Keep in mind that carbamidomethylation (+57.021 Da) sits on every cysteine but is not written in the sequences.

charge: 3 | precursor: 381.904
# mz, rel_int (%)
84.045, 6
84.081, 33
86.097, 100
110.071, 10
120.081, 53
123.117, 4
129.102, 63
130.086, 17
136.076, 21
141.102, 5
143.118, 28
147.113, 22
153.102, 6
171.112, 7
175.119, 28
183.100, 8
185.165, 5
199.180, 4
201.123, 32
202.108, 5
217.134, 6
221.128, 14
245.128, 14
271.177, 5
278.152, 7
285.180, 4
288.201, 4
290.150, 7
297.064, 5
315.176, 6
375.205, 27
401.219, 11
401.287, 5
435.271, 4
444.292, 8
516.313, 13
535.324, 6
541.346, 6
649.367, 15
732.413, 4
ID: AVIKPFIPMK
Confidence in the match: near certain
PTMs: none
Molecular formula: C56H94N12O11S
Theoretical neutral mass: 1142.6886 Da
Bonds covered: 5 of 9
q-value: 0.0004
From protein: Tryptophan hydroxylase (TPH, O96370)
Position in protein: 387-396
Organism: Schistosoma mansoni
Measured neutral mass: 1142.690 Da
Order not fixed by the main ion series: A1-V2, I3-K4, P5-I7
Annotated peaks:
- y1, 147.11
- y2, 278.15
- y3, 375.21
- y6, 732.41
- b2, 171.11
- y1-H2O, 129.10
- y1-NH3, 130.09
- b2-H2O, 153.10
- a2, 143.12
- int. PF-CO, 217.13
- int. PF, 245.13
- imm. K-NH3, 84.08
- imm. L/I, 86.10
- imm. F, 120.08

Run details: Species sampled: Schistosoma mansoni. Experimental condition: material: male head; time: adult, 45 days after mouse infection; sex: male. Enzyme: trypsin.